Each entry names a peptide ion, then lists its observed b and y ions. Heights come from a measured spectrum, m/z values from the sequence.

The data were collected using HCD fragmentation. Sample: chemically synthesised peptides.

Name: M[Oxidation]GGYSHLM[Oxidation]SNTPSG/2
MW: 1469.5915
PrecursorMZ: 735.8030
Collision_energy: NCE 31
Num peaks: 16
163.07 4 y2
205.06 5 b2
260.12 100 y3
262.09 3 b3
361.17 8 y4
455.18 2 b8²⁺
498.70 3 b9²⁺
523.73 2 y10²⁺
555.72 4 b10²⁺
606.24 9 b11²⁺
649.24 5 b6
762.32 8 b7
909.36 8 b8
996.39 3 b9
1110.43 9 b10
1211.48 19 b11

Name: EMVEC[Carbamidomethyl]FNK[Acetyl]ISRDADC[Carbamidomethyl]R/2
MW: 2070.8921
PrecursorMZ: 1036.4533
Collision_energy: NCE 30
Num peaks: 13
175.12 5 y1
261.09 6 b2
335.15 100 y2
521.21 21 y4
636.24 4 y5
792.34 13 y6
856.88 2 y13²⁺
906.41 2 y14²⁺
971.93 9 y15²⁺
1080.45 2 b8
1436.67 1 b11
1551.69 12 b12
1737.76 33 b14

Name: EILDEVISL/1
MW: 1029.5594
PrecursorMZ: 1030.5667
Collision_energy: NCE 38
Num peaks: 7
132.10 3 y1
219.13 12 y2
243.13 100 b2
356.22 17 b3
471.24 46 b4
600.29 24 b5
699.36 4 b6

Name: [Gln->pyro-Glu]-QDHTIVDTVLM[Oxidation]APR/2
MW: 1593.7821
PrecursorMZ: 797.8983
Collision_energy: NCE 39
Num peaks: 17
175.12 8 y1
272.17 18 y2
343.21 14 y3
364.13 100 b3
465.17 96 b4
490.24 2 y4
578.26 17 b5
603.33 5 y5
677.33 7 b6
702.40 3 y6
792.35 4 b7
803.44 9 y7
893.40 3 b8
918.47 13 y8
1017.54 14 y9
1130.62 6 y10
1231.67 3 y11

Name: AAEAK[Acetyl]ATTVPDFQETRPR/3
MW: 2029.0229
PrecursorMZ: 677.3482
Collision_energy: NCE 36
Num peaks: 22
143.08 33 b2
175.12 4 y1
265.16 2 y4²⁺
272.12 24 b3
272.17 12 y2
343.16 8 b4
467.25 75 y7²⁺
513.27 4 b5
529.32 11 y4
573.29 80 y9²⁺
622.82 21 y10²⁺
673.35 25 y11²⁺
723.87 72 y12²⁺
751.36 2 b14²⁺
759.39 100 y13²⁺
786.42 2 y6
844.44 37 y14²⁺
879.96 27 y15²⁺
933.49 16 y7
944.48 10 y16²⁺
1145.57 42 y9
1244.64 2 y10

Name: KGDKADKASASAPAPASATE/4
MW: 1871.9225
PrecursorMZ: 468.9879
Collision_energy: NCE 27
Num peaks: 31
148.06 67 y1
249.11 32 y2
301.15 2 b3
372.21 2 b7²⁺
377.53 7 b12³⁺
407.72 2 b8²⁺
409.88 18 b13³⁺
429.25 2 b4
433.56 11 b14³⁺
451.24 3 b9²⁺
465.91 10 b15³⁺
486.76 8 b10²⁺
489.59 6 b16³⁺
500.28 2 b5
518.60 5 b17³⁺
530.28 10 b11²⁺
565.79 89 b12²⁺
575.27 17 y6
575.96 5 b19³⁺
614.32 6 b13²⁺
615.31 3 b6
649.84 100 b14²⁺
698.36 2 b15²⁺
733.88 14 b16²⁺
743.36 2 y8
777.40 9 b17²⁺
812.92 6 b18²⁺
814.44 1 b8
972.51 1 b10
1130.58 2 b12
1298.67 1 b14

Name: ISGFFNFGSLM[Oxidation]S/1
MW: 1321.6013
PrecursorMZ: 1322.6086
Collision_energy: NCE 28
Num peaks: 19
201.12 4 b2
253.09 50 y2
258.14 6 b3
366.17 29 y3
405.21 13 b4
453.20 13 y4
510.22 25 y5
657.29 100 y6
666.32 46 b6
771.33 50 y7
813.39 68 b7
870.41 24 b8
918.40 19 y8
957.45 23 b9
1065.47 3 y9
1070.53 21 b10
1122.49 8 y10
1209.52 4 y11
1217.57 14 b11